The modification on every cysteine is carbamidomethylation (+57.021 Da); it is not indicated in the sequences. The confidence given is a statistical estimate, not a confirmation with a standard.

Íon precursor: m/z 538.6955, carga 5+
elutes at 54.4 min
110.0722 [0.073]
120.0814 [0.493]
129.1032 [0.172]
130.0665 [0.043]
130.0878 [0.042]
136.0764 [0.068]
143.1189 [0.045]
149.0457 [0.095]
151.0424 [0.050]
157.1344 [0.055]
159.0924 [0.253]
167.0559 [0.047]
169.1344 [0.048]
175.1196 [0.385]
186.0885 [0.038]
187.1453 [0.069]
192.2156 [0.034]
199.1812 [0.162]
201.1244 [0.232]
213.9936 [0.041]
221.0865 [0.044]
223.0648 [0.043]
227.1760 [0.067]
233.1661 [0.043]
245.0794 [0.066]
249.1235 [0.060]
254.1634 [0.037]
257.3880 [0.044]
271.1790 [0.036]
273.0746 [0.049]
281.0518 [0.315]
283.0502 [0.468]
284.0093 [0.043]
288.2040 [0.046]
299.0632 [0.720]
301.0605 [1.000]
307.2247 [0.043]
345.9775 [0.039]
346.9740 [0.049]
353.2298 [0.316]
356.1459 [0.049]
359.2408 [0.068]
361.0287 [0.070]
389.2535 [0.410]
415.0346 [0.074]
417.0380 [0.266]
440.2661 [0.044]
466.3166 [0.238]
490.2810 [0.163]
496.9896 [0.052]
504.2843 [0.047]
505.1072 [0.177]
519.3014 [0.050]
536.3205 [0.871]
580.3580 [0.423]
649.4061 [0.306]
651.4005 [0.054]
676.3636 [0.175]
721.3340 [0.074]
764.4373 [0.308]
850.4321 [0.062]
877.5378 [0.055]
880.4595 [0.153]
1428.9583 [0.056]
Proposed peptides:
  RPVINAGDGVGEHPTQALLDIFTIR [99%]
Mods: none
Molecular formula: C119H193N35O36
Neutral mass: 2688.441 Da
Order not shown by the fragments: R1-P2, G7-G9, V10-A17
Fragment assignments: [(110.0722, "immonium H"), (120.0814, "immonium F"), (175.1196, "y1"), (186.0885, "internal-NA"), (199.1812, "internal-LL-CO"), (227.1760, "internal-LL"), (249.1235, "internal-FT"), (254.1634, "b2"), (271.1790, "y2-NH3"), (288.2040, "y2"), (353.2298, "b3"), (389.2535, "y3"), (466.3166, "b4"), (519.3014, "y4-NH3"), (536.3205, "y4"), (580.3580, "b5"), (649.4061, "y5"), (651.4005, "b6"), (764.4373, "y6"), (850.4321, "b17++"), (880.4595, "b9")]

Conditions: This sample is of Homo sapiens origin. Protein digestion was performed with trypsin. Precursors were fragmented using HCD.